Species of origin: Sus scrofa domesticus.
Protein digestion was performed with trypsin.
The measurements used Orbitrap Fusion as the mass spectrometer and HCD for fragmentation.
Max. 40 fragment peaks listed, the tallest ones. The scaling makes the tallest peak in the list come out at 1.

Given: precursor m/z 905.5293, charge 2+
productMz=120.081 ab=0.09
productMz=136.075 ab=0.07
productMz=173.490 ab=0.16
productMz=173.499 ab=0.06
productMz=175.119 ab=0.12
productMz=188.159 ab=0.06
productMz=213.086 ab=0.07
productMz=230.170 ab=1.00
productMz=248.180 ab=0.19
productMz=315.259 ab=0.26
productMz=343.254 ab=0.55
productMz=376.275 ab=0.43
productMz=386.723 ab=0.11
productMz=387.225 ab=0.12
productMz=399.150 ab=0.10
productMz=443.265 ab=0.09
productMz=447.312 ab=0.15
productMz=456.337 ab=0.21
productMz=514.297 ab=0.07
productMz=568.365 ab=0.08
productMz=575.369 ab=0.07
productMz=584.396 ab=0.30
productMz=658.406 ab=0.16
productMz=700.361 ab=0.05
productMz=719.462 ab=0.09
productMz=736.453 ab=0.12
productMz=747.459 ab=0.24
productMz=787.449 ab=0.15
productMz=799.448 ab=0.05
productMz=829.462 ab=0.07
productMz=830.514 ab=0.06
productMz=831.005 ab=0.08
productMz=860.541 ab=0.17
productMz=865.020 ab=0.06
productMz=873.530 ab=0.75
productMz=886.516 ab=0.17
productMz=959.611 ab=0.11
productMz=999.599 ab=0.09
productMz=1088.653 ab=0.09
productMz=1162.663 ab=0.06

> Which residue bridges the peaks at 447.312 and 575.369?
Measured gap 128.057 versus residue mass 128.059: a match to glutamine (Q).

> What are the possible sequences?
[TMT6plex]-IIQYIVEM[Oxidation]QAK[TMT6plex] (very strong)

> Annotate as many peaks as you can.
cleaved tag (230.170) | precursor-CH4SO(2+) (873.530) | b(1) (343.254) | y(1) (376.275) | b(3) (584.396) | a(1) (315.259) | b(4) (747.459) | b(2) (456.337) | b(5) (860.541) | y(6)-CH4SO (886.516) | y(4)-CH4SO (658.406) | y(2) (447.312) | y(5)-CH4SO (787.449) | b(6) (959.611) | y(7)-CH4SO (999.599) | a(4) (719.462) | b(7) (1088.653) | y(3) (575.369) | immonium Y (136.075) | y(8)-CH4SO (1162.663)

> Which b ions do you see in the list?
b1, b2, b3, b4, b5, b6 and b7.